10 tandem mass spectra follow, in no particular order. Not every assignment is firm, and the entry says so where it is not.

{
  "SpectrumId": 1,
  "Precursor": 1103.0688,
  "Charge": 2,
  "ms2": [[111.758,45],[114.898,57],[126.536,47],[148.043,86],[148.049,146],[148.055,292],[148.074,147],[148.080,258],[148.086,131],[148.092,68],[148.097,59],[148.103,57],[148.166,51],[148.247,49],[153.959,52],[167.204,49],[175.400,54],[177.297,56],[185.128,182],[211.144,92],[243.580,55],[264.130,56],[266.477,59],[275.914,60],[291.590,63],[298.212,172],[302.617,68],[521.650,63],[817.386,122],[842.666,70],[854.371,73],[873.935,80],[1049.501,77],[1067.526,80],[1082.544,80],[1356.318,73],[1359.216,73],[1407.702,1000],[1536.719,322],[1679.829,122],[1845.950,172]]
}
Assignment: AILVESGQPVEFDEPLVVIE and a sodium ion in place of a proton (+21.982 Da), position not fixed by the fragments
Est. probability: 0.40
Peak assignments: 185.128 = b2 | 211.144 = internal PL | 298.212 = b3 | 1082.544 = y9 | 1407.702 = b13 | 1536.719 = b14 | 1679.829 = y15 | 1845.950 = b17

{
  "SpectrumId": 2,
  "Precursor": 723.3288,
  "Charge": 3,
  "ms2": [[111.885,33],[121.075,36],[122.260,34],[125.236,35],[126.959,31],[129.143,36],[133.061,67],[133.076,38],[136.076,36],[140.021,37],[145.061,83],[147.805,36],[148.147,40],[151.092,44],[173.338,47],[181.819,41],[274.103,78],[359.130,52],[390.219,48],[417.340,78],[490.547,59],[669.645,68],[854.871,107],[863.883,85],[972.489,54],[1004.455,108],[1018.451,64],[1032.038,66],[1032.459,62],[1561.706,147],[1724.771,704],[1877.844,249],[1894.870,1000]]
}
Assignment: SGEGLYFIDKELSTLDTQN with a calcium ion in place of two protons (+37.947 Da) (unlocalised)
Est. probability: 0.40
Peak assignments: 133.061 = y1 | 136.076 = Y immonium | 145.061 = b2 | 274.103 = b3 | 1018.451 = b18^2 | 1032.459 = y18-17^2 | 1561.706 = y13 | 1724.771 = y14 | 1877.844 = y16-17 | 1894.870 = y16

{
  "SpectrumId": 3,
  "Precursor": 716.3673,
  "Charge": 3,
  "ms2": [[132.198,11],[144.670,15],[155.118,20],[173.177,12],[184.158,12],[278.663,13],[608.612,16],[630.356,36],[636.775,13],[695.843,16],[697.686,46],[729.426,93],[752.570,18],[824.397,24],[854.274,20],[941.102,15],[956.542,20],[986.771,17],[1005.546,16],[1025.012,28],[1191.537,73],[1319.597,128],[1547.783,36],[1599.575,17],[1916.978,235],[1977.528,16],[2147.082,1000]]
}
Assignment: VMGQALPELVDQVVEVVQR with a calcium ion in place of two protons (+37.947 Da) (unlocalised)
Est. probability: 0.40
Peak assignments: 630.356 = y5 | 729.426 = y6 | 956.542 = y8 | 1191.537 = b11 | 1319.597 = b12 | 1547.783 = y13 | 1916.978 = y17 | 2147.082 = parent

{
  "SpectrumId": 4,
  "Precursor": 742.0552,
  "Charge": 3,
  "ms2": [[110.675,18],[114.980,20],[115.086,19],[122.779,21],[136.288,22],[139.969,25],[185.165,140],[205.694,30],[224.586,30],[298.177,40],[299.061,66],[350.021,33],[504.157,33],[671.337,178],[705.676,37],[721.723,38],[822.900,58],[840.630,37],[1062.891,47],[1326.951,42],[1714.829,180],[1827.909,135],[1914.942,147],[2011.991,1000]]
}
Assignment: no confident match

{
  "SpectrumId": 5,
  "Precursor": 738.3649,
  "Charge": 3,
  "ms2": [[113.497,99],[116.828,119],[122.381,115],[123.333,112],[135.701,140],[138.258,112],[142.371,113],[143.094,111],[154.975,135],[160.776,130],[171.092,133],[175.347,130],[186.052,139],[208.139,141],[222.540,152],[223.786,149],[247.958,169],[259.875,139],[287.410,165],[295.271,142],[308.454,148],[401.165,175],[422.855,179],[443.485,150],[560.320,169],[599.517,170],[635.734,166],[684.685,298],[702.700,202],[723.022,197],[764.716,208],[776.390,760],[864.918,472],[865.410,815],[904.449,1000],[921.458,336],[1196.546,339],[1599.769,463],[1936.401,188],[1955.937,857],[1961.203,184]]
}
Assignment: SGLNLEGLENFIQTDASINR + a sodium ion in place of a proton (+21.982 Da) (site open)
Est. probability: 0.40
Peak assignments: 560.320 = y5 | 776.390 = y7 | 864.918 = y15^2 | 904.449 = y8 | 921.458 = y16^2 | 1196.546 = b11 | 1599.769 = y14 | 1955.937 = y17

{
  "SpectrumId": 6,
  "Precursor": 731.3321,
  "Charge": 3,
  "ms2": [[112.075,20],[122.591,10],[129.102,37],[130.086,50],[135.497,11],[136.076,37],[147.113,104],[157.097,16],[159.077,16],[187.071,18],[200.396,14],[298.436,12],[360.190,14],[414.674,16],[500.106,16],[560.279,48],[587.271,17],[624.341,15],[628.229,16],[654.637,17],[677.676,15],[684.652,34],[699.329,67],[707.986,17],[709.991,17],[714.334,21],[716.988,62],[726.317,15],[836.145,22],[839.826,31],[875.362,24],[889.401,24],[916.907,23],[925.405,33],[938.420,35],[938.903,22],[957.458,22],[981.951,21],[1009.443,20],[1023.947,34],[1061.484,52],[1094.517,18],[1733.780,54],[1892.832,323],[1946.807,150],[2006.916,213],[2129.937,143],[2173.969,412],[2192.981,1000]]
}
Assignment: ADIDYNTSEAHTTYGVIGVK with a calcium ion in place of two protons (+37.947 Da) (unlocalised)
Est. probability: 0.40
Peak assignments: 129.102 = y1-18 | 130.086 = y1-17 | 136.076 = Y immonium | 147.113 = y1 | 159.077 = a2 | 187.071 = b2 | 628.229 = b11^2 | 889.401 = y16^2 | 1892.832 = y17 | 1946.807 = b18

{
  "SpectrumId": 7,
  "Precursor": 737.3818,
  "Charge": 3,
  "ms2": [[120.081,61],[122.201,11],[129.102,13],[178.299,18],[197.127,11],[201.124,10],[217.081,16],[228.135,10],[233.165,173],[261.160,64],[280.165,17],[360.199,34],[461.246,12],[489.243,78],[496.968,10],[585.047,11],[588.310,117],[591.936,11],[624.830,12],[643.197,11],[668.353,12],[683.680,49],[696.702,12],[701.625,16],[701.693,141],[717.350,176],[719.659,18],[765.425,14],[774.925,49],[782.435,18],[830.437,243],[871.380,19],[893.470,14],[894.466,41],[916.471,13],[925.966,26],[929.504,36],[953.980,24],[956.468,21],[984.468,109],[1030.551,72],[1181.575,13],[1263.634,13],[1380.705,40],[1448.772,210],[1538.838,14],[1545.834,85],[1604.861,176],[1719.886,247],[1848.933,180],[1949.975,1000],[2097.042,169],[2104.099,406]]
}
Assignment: no peptide assigned

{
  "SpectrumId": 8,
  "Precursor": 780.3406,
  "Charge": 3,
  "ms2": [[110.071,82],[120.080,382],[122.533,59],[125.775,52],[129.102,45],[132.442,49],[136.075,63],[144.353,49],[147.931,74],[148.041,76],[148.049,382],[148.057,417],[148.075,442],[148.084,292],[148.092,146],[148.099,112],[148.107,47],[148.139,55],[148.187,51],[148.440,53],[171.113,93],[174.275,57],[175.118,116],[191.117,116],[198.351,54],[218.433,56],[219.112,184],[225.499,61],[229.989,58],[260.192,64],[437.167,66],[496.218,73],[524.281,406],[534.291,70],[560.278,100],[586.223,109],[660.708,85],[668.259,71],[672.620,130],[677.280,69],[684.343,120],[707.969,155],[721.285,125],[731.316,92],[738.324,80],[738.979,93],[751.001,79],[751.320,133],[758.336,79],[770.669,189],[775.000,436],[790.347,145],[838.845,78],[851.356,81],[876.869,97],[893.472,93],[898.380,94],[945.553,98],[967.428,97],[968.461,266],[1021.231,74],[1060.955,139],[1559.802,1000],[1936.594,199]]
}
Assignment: FASTHTDSSAQTVSLEDYVSR + a calcium ion in place of two protons (+37.947 Da) (site open)
Est. probability: 0.40
Peak assignments: 110.071 = H immonium | 120.080 = F immonium | 136.075 = Y immonium | 175.118 = y1 | 191.117 = a2 | 219.112 = b2 | 524.281 = y4 | 586.223 = b11^2 | 677.280 = b13-18^2 | 684.343 = y12^2 | 721.285 = b14-17^2 | 731.316 = y20^3 | 751.320 = y6-17 | 838.845 = y15-18^2 | 898.380 = y16^2 | 968.461 = y8 | 1060.955 = y19^2

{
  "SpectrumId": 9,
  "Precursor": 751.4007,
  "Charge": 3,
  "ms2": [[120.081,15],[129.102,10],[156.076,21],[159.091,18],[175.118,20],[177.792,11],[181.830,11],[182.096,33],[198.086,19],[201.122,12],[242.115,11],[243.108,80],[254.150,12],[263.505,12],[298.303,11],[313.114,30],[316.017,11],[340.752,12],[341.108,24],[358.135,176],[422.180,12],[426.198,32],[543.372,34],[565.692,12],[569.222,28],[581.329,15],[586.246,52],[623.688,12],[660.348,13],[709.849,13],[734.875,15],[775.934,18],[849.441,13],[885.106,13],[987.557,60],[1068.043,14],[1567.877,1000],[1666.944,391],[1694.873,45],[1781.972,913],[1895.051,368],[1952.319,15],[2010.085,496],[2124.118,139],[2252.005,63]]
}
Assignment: (cam)-ANDIDVPAALIDSEIDVLRR
Est. probability: 0.35
Peak assignments: 175.118 = y1 | 243.108 = b2 | 341.108 = b3-17 | 358.135 = b3 | 543.372 = y4 | 569.222 = b5-17 | 581.329 = internal PAALID | 586.246 = b5 | 775.934 = y14-17^2 | 987.557 = y8 | 1567.877 = y14 | 1666.944 = y15 | 1781.972 = y16 | 1895.051 = y17 | 2010.085 = y18 | 2124.118 = y19

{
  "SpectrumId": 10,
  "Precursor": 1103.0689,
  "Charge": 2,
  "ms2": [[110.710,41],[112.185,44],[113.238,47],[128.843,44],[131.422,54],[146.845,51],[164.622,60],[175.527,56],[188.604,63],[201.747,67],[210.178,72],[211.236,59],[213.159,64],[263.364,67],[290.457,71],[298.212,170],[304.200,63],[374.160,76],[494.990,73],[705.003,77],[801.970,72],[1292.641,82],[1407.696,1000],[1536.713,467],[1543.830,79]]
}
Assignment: AILVESGQPVEFDEPLVVIE plus a sodium ion in place of a proton (+21.982 Da), site not determined
Est. probability: 0.30
Peak assignments: 213.159 = internal LV | 298.212 = b3 | 1292.641 = b12 | 1407.696 = b13 | 1536.713 = b14

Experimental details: The peptides result from digestion with trypsin. The mass spectrometer was Orbitrap Fusion Lumos. Fragment peaks have been charge-reduced to 1+ wherever their charge could be determined.